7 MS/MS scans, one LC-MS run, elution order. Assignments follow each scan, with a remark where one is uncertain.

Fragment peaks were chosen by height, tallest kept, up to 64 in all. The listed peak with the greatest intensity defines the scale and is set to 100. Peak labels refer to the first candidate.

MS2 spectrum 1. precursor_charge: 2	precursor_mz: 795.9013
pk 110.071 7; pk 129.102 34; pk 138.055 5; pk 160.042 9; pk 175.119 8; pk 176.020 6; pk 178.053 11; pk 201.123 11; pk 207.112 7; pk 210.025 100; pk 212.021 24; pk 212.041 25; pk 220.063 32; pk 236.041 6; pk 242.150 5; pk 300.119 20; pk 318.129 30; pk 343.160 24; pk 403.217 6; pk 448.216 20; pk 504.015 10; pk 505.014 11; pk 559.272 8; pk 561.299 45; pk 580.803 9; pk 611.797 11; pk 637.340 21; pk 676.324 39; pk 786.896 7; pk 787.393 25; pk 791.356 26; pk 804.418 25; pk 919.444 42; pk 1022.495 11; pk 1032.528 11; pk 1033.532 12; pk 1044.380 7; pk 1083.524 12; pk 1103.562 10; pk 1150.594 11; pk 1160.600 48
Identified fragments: {"y1": 175.119, "y5": 561.299, "y6": 676.324, "y7": 791.356, "y8": 919.444, "y9": 1032.528, "y10": 1103.562, "y11": 1160.600, "y11^2": 580.803, "y12^2": 637.340, "b3": 318.129, "b6": 559.272, "b3-H2O": 300.119, "parent-H2O^2": 786.896, "parent-NH3^2": 787.393, "int. LS": 201.123, "int. IGA": 242.150, "y9+i": 1033.532}
Proposed peptide: TTDIGAIKDN(deam)GELSR
Confidence: firm
Competing matches: none
Theoretical neutral mass: 1589.7897 Da
Mass error: -1.0 ppm
Bond coverage: 9 of 14
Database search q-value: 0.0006
Protein match: Titin (sls, Q9I7U4)
Organism: Drosophila melanogaster
Order not shown by the fragments: T1-D3, G11-S14

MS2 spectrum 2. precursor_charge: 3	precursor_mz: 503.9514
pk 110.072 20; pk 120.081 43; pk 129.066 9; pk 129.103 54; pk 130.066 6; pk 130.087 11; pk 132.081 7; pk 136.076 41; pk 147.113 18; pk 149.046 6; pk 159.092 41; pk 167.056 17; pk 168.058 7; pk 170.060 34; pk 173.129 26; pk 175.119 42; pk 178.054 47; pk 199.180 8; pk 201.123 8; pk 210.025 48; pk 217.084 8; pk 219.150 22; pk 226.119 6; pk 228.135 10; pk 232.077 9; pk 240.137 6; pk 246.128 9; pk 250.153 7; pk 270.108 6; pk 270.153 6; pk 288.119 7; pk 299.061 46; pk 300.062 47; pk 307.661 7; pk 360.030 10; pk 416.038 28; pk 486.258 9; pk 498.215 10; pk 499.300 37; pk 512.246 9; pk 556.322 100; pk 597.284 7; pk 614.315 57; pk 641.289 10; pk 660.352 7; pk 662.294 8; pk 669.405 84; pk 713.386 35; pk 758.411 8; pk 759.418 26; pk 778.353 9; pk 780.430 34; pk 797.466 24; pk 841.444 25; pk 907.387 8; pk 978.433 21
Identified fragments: {"y1": 175.119, "y4": 499.300, "y4^2": 250.153, "y5": 556.322, "y6": 669.405, "y7": 797.466, "b4": 486.258, "b5": 614.315, "b5^2": 307.661, "b6": 713.386, "b7": 841.444, "y5-NH3^2": 270.153, "b2-H2O": 240.137, "b5-NH3": 597.284}
Proposed peptide: KEEVQVQLGPQVR
Confidence: firm
Competing matches: none
Theoretical neutral mass: 1508.8311 Da
Mass error: +0.8 ppm
Bond coverage: 7 of 12
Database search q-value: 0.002
Protein match: Small ribosomal subunit protein uS11A (RpS14a, C0HKA0)
Organism: Drosophila melanogaster
Order not shown by the fragments: K1-V4, P10-V12

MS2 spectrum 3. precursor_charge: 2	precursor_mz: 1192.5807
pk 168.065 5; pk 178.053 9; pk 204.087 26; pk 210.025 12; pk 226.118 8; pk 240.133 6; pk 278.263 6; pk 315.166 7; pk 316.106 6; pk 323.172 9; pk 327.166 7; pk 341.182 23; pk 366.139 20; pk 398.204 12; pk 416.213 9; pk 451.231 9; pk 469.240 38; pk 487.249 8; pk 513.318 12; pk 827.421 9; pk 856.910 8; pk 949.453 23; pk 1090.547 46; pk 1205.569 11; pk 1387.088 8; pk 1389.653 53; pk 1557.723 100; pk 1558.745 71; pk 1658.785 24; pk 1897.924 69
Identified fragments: {"y10": 1090.547, "y11": 1205.569, "y13": 1389.653, "y15": 1557.723, "y16": 1658.785, "y19": 1897.924, "y19^2": 949.453, "b5": 416.213, "b6": 487.249, "b10": 827.421, "y17-NH3^2": 856.910, "b4-H2O": 327.166, "b5-H2O": 398.204, "b6-H2O": 469.240, "int. AAP": 240.133, "int. QSV": 315.166, "int. PAAT": 341.182}
Proposed peptide: TATAAAPAATPAPSN(deam)GSQSVQDLEK
Confidence: good
Competing matches: none
Theoretical neutral mass: 2383.1503 Da
Mass error: -1.5 ppm
Bond coverage: 7 of 24
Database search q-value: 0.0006
Protein match: Methionine--tRNA ligase, cytoplasmic (MetRS, A1ZBE9)
Organism: Drosophila melanogaster
Order not shown by the fragments: T1-A5, P7-A9, P11-A12, P13-S14, G16-K25

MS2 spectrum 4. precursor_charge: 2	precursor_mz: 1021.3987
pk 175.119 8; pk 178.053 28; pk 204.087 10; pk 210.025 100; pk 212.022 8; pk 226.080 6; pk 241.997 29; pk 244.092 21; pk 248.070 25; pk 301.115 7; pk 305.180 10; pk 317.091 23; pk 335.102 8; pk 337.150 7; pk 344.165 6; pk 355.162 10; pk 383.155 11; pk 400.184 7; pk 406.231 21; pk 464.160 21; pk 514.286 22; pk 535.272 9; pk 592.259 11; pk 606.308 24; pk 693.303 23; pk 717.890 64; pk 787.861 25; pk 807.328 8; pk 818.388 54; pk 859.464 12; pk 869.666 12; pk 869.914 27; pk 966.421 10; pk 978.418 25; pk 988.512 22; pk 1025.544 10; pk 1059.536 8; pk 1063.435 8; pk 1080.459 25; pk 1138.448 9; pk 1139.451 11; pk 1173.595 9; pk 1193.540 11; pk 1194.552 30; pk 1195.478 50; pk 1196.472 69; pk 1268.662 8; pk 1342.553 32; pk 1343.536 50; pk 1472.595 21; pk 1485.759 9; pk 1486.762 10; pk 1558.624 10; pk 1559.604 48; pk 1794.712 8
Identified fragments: {"y3": 305.180, "y4": 406.231, "y5": 535.272, "y6": 606.308, "y8": 818.388, "y9": 978.418, "y10": 1138.448, "y11": 1195.478, "y12": 1342.553, "y14": 1558.624, "b2": 248.070, "b3": 335.102, "b3-H2O": 317.091, "b4-H2O": 464.160, "y10+i": 1139.451, "y11+i": 1196.472}
Proposed peptide: SC(cam)SFSEFGC(cam)C(cam)PDAETSAK picked at isotope +2
Confidence: firm
Competing matches: none
Theoretical neutral mass: 2038.7707 Da
Bond coverage: 12 of 17
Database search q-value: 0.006
Protein match: Papilin (Ppn, Q868Z9)
Organism: Drosophila melanogaster
Order not shown by the fragments: S1-C2, S5-E6, P11-D12, S16-K18

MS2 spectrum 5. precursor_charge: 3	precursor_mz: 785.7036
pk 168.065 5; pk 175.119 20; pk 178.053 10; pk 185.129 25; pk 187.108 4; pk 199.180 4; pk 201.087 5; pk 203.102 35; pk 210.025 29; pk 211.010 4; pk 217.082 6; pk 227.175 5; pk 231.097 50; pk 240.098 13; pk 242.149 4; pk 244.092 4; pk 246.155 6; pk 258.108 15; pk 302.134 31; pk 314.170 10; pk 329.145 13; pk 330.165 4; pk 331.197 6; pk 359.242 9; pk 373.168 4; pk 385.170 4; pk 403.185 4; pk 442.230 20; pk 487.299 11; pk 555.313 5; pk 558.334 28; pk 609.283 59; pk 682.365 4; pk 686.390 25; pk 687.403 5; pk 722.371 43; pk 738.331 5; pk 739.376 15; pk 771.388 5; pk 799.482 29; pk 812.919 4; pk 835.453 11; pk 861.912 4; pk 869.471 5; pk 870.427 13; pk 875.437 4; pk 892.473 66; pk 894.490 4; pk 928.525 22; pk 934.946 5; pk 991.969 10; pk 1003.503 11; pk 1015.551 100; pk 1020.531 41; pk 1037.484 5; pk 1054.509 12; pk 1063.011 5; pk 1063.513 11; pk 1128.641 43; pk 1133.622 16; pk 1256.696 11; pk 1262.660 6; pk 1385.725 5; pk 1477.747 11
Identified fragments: {"y1": 175.119, "y5": 609.283, "y6": 722.371, "y7": 835.453, "y8": 892.473, "y9": 1020.531, "y10": 1133.622, "y11": 1262.660, "y12^2": 682.365, "y14": 1477.747, "y14^2": 739.376, "y15^2": 812.919, "y16^2": 870.427, "y17^2": 934.946, "y18^2": 991.969, "y20^2": 1063.011, "b2": 231.097, "b3": 302.134, "b4": 373.168, "y8-NH3": 875.437, "y9-NH3": 1003.503, "y16-NH3^2": 861.912, "a2": 203.102, "int. LL-CO": 199.180, "int. EA": 201.087, "int. LL": 227.175, "int. LQ": 242.149, "int. NE": 244.092, "y20^2+i": 1063.513}
Proposed peptide: TEAANEDFGGTELQGLLGH(ox)SHR
Confidence: speculative
Competing matches: TEAANEDFGGTELQGLLGHSH(ox)R - speculative
Localization is not certain.

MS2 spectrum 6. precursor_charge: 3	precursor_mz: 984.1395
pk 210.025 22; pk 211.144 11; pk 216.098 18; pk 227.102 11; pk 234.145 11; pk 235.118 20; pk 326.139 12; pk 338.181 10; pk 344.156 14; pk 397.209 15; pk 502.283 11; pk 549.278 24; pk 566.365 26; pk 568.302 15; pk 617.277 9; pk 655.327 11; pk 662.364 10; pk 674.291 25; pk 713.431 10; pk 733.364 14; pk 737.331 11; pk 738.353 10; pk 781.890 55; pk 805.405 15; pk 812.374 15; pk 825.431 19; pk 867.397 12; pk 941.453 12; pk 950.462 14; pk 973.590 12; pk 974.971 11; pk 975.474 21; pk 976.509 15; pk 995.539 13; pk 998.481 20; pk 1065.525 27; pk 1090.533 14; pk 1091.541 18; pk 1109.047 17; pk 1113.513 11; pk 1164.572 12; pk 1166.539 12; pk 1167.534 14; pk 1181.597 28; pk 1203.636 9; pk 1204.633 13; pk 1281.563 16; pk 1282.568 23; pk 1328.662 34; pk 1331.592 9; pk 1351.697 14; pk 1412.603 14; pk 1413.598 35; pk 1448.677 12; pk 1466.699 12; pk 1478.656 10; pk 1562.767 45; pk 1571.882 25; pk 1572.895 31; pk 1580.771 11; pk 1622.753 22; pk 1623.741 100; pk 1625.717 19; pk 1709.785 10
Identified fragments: {"y2": 338.181, "y4": 549.278, "y5": 662.364, "y6": 825.431, "y8": 995.539, "y10": 1181.597, "y11": 1328.662, "y12^2": 733.364, "y13": 1562.767, "y13^2": 781.890, "y18^2": 1065.525, "y19^2": 1109.047, "b14": 1622.753, "y10-NH3": 1164.572, "y12-NH3": 1448.677, "int. QQS": 344.156}
Proposed peptide: FTN(deam)NQQSPLELDPHFGEGIYLPNYR
Confidence: tentative
Competing matches: FTNN(deam)QQSPLELDPHFGEGIYLPNYR - speculative; FTNNQQSPLELDPHFGEGIYLPNYR picked at isotope +1 - speculative

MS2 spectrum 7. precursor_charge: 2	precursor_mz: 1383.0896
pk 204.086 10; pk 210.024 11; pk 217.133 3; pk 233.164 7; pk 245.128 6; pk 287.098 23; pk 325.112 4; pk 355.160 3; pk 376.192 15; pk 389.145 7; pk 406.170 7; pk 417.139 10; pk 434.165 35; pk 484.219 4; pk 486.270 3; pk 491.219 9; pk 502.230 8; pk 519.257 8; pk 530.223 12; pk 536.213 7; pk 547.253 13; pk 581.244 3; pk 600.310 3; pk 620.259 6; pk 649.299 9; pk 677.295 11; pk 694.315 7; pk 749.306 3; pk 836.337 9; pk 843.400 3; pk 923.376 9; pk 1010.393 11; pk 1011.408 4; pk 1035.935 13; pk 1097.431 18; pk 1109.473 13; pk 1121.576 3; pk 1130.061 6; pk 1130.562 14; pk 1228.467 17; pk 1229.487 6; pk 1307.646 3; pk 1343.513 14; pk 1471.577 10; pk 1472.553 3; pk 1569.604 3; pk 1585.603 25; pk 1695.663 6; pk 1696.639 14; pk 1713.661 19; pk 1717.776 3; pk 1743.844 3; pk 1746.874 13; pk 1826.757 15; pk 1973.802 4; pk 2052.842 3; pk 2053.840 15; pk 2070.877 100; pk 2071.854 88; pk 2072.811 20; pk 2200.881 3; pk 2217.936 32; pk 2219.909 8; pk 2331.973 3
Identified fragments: {"y3": 376.192, "y4": 491.219, "y5": 620.259, "y6": 749.306, "y7": 836.337, "y8": 923.376, "y9": 1010.393, "y10": 1097.431, "y11": 1228.467, "y12": 1343.513, "y13": 1471.577, "y14": 1585.603, "y15": 1713.661, "y16": 1826.757, "y17": 1973.802, "y18": 2070.877, "y18^2": 1035.935, "y19": 2217.936, "y19^2": 1109.473, "b3": 287.098, "b4": 434.165, "b5": 547.253, "b6": 694.315, "y2-NH3": 245.128, "y15-H2O": 1695.663, "y15-NH3": 1696.639, "y18-H2O": 2052.842, "y18-NH3": 2053.840, "y19-NH3": 2200.881, "b4-NH3": 417.139, "b5-NH3": 530.223, "b6-NH3": 677.295, "a4": 406.170, "a5": 519.257, "int. PFLQ": 486.270, "int. PFLQN": 600.310}
Proposed peptide: NGDFIFPFLQNQDMSSSSEEDNSR picked at isotope +1
Confidence: firm
Competing matches: none
Theoretical neutral mass: 2763.1719 Da
Bond coverage: 19 of 23
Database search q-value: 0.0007
Protein match: Protein smoothened (smo, P91682)
Organism: Drosophila melanogaster
Order not shown by the fragments: N1-D3, N22-R24

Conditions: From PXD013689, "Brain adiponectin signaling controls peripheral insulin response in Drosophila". The sample was taken from Drosophila melanogaster. Co-immunoprecipitation mass spectrometry was used to find endogenous interactors of the Drosophila adiponectin receptor (AdipoR). Myc-tagged AdipoR was pulled down with anti-Myc beads from larvae that express it ubiquitously. Wild-type larvae and larvae expressing an unrelated Myc-tagged seven-pass membrane protein (Smo-myc) served as negative controls, and co-expression with human adiponectin served as a positive control, each in triplicate. Anti-Myc µMACS immunoprecipitation from whole larval lysate, SDS elution, trypsin digestion, nanoLC-MS/MS on EASY-nLC 1000 with Q Exactive Plus; Mascot/Proline identification, spectral-count quantification with an edgeR negative-binomial test. Conditions of this sample: material: whole larvae lysate; extract: anti-Myc immunoprecipitation. Proteins were digested with trypsin.